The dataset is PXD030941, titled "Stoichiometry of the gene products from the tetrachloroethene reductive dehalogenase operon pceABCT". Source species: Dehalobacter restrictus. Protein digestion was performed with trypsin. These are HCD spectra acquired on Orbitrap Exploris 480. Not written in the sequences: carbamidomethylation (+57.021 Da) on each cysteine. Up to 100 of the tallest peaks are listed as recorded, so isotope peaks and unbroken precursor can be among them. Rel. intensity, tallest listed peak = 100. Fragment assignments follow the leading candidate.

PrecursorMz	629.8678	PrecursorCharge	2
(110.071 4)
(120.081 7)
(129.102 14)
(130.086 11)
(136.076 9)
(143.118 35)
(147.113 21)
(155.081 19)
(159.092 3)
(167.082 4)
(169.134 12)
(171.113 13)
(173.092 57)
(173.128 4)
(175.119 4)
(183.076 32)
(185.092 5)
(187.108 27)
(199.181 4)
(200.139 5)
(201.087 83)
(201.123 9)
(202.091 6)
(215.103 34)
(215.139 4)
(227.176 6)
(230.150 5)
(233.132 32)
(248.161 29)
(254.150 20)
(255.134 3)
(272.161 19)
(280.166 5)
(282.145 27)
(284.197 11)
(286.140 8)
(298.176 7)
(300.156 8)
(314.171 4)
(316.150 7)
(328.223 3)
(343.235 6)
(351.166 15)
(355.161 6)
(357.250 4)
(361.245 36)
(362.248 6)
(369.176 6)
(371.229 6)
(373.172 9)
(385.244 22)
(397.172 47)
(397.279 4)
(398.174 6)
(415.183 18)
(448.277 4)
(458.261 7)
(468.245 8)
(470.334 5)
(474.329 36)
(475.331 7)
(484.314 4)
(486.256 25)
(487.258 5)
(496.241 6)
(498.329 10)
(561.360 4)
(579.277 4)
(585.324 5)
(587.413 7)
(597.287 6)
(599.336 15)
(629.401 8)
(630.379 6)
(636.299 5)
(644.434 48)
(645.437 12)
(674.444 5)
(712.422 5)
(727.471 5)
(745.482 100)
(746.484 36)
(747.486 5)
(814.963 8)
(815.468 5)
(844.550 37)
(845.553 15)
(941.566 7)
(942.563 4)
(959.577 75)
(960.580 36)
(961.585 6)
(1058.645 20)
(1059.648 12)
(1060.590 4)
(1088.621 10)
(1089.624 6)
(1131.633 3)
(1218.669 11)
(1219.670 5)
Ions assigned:
  147.113 y1
  248.161 y2
  361.245 y3
  474.329 y4
  587.413 y5
  644.434 y6
  745.482 y7
  844.550 y8
  959.577 y9
  1058.645 y10
  201.087 b2
  300.156 b3
  415.183 b4
  129.102 y1-H2O
  130.086 y1-NH3
  230.150 y2-H2O
  343.235 y3-H2O
  727.471 y7-H2O
  941.566 y9-H2O
  183.076 b2-H2O
  282.145 b3-H2O
  397.172 b4-H2O
  496.241 b5-H2O
  597.287 b6-H2O
  173.092 a2
  272.161 a3
  143.118 int(AV-CO)
  171.113 int(AV)
  173.128 int(VT-CO)
  187.108 int(VD-CO)
  199.181 int(II-CO)
  201.123 int(VT)
  215.103 int(VD)
  215.139 int(LT)
  227.176 int(II)
  284.197 int(GII)
  286.140 int(AVD)
  314.171 int(VDV)
  316.150 int(DVT)
  328.223 int(ILT)
  371.229 int(VTGI)
  373.172 int(DVTG)
  385.244 int(TGII)
  397.279 int(GIIL)
  202.091 b2 M+1
  362.248 y3 M+1
  398.174 b4-H2O M+1
  475.331 y4 M+1
  645.437 y6 M+1
  746.484 y7 M+1
  747.486 y7 M+2
  845.553 y8 M+1
  942.563 y9-H2O M+1
  960.580 y9 M+1
  961.585 y9 M+2
  1059.648 y10 M+1
Matches:
#1 EAVDVTGIILTK (99%)
Modifications: none | Chemical formula: C56H99N13O19 | Calculated mass: 1257.7180 Da | Precursor error: +2.4 ppm | Intensity explained: 76% | Backbone bonds with an ion: 10 of 11 | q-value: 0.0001 | Protein: Signal recognition particle receptor FtsY (ftsY, A0A857DH81) | Organism: Dehalobacter restrictus | Measured neutral mass: 1257.721 Da